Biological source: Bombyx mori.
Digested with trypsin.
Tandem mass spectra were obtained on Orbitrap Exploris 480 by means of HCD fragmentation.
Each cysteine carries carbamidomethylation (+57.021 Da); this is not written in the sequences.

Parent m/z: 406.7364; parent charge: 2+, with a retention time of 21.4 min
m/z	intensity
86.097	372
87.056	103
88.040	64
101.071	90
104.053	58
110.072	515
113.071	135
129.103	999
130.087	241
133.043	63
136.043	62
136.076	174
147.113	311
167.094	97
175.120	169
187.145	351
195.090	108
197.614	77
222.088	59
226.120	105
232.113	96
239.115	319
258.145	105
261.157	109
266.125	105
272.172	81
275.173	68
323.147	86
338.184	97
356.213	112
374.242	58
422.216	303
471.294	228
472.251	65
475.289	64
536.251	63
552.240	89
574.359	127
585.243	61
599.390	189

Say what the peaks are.
ion	m/z
y1	147.11
y2	261.16
y3	374.24
y4	475.29
y5	574.36
y6 2+	356.21
b2	239.12
b3	338.18
y1-H2O	129.10
y1-NH3	130.09
imm L/I	86.10
imm N	87.06
imm H	110.07

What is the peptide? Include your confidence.
#1 THVTLNK [confident, 99%]